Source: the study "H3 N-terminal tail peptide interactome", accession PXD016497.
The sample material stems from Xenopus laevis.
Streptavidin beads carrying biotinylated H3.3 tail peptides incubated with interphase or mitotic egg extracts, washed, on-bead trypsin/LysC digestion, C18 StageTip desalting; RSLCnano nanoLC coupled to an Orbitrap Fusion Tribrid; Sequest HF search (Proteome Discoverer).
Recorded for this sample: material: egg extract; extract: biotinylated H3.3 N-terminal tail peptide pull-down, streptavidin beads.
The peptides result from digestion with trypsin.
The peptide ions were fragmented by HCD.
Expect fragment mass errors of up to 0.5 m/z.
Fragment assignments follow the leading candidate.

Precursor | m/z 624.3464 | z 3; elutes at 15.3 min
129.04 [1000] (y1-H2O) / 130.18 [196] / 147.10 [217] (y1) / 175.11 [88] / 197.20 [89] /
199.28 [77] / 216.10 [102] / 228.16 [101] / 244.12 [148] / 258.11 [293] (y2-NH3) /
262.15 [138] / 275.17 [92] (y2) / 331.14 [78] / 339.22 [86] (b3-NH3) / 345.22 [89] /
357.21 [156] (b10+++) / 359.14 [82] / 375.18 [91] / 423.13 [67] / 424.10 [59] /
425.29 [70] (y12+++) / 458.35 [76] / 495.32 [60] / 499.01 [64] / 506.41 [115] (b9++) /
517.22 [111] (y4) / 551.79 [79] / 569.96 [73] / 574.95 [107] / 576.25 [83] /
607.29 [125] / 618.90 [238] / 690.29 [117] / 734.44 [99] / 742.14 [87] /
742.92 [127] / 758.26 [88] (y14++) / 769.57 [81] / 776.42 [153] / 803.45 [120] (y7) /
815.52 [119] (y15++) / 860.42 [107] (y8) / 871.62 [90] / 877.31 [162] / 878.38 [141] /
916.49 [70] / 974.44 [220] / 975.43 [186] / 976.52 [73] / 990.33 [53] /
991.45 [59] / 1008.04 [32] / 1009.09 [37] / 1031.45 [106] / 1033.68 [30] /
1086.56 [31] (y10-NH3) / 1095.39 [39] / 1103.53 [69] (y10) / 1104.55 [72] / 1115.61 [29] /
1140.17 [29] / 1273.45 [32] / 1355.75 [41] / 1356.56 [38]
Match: KLNELGLKDGAQSEIQK [very high, 98%]
Modifications: none
Formula: C80H139N23O28
Calculated mass: 1870.0160 Da
Error: +0.7 ppm
Intensity explained: 37%
Cleavages seen: 9 of 16
From protein: Hsp90 co-chaperone Cdc37 (cdc37.S, Q8AVN8)
Residues: 67-83
Taxon: Xenopus laevis
Order taken from the database: K1-L2, E4-L5, G6-L7, K8-D9, A11-S13, E14-I15